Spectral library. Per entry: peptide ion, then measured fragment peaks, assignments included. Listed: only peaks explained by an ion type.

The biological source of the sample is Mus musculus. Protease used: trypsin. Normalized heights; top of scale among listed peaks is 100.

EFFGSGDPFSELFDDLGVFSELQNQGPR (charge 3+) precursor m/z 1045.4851
120.081/91%(Imm-F) 175.119/13%(y(1))
217.081/8%(internal SE) 235.107/9%(internal FS)
249.123/13%(a(2)) 272.172/23%(y(2))
277.118/19%(b(2)) 317.109/10%(internal GSGD)
329.192/47%(y(3)) 378.130/21%(internal FDD)
406.177/11%(b(3)-H2O) 440.225/8%(y(4)-NH3)
457.254/17%(y(4)) 461.202/8%(internal PFSE)
463.199/9%(b(4)-H2O) 491.215/9%(internal LFDD)
571.294/49%(y(5)) 574.283/10%(internal PFSEL)
682.332/8%(y(6)-NH3) 699.353/51%(y(6))
740.287/18%(b(7)) 812.437/51%(y(7))
941.481/37%(y(8)) 984.415/10%(b(9))
1028.511/73%(y(9)) 1071.445/8%(b(10))
1158.554/12%(y(10)-NH3) 1175.579/100%(y(10))
1200.483/13%(b(11)) 1274.648/15%(y(11))
1313.578/12%(b(12)) 1314.584/13%(b(12) iso1)
1331.664/37%(y(12)) 1332.672/37%(y(12) iso1)
Est. probability: 99%

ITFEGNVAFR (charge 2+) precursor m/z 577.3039
102.055/4%(Imm-E) 120.081/55%(Imm-F)
175.119/22%(y(1)) 187.144/44%(a(2))
197.128/14%(b(2)-H2O) 215.139/18%(b(2))
221.128/29%(internal TF-CO) 249.123/23%(internal TF)
277.118/12%(internal FE) 322.188/4%(y(2))
344.196/10%(b(3)-H2O) 393.225/13%(y(3))
492.289/7%(y(4)) 606.337/7%(y(5))
663.356/72%(y(6)) 774.386/8%(y(7)-H2O)
792.399/63%(y(7)) 939.467/100%(y(8))
1040.512/40%(y(9))
Est. probability: 99%

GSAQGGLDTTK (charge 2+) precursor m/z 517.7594
101.071/14%(Imm-Q) 117.066/7%(a(2))
129.102/38%(y(1)-H2O) 130.086/8%(y(1)-NH3)
145.061/12%(b(2)) 147.113/14%(y(1))
159.077/7%(internal SA) 198.087/35%(b(3)-H2O)
200.103/21%(internal AQ) 216.098/7%(b(3))
248.161/12%(y(2)) 349.208/22%(y(3))
401.209/19%(y(8)-H2O^2+) 464.234/15%(y(4))
577.318/6%(y(5)) 634.341/17%(y(6))
673.347/6%(y(7)-H2O) 691.361/100%(y(7))
801.409/7%(y(8)-H2O) 802.395/39%(y(8)-NH3)
819.419/12%(y(8)) 890.456/9%(y(9))
Est. probability: 99%